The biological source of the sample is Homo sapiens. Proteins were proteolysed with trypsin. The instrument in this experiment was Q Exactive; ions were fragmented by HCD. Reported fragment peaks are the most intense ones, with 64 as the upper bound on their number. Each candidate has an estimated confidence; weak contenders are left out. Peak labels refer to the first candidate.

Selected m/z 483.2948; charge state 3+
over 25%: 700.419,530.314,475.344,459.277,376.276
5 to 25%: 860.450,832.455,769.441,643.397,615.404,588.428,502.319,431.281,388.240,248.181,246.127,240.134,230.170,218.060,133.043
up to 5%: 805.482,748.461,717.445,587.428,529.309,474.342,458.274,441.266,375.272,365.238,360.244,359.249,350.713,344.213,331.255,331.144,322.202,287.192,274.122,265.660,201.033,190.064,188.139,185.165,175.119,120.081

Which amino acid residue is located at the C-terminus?
Lysine (K).

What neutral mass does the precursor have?
First m/z − 1.00728, then × 3: 1446.863 Da.

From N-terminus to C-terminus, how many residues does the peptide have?
10 residues long.

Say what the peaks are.
Imm-C(cam) = 133.043, int. GC[+57.0215]-CO = 190.064, int. GC[+57.0215] = 218.060, cleaved tag = 230.170, int. C[+57.0215]L-CO = 246.127, int. C[+57.0215]L = 274.122, b1 = 287.192, int. LGC[+57.0215] = 331.144, y1-NH3 = 359.249, a2 = 360.244, y1 = 376.276, b2 = 388.240, a3 = 431.281, b3-H2O = 441.266, b3 = 459.277, y2 = 475.344, a4 = 502.319, b4 = 530.314, y3 = 588.428, a5 = 615.404, b5 = 643.397, b6 = 700.419, y4 = 748.461, y5 = 805.482, a7 = 832.455, b7 = 860.450

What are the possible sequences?
[+229.1629]-GTAALGC[+57.0215]LVK[+229.1629]
Probability: 99%
Lower-ranked matches: none

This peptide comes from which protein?
Immunoglobulin gamma-1 heavy chain (P0DOX5), residues 140 to 149 (not unique: other genes encoding it, 2).

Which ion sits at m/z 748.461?
That peak, m/z 748.461, is y4: the last 4 residues (CLVK), charge 1+.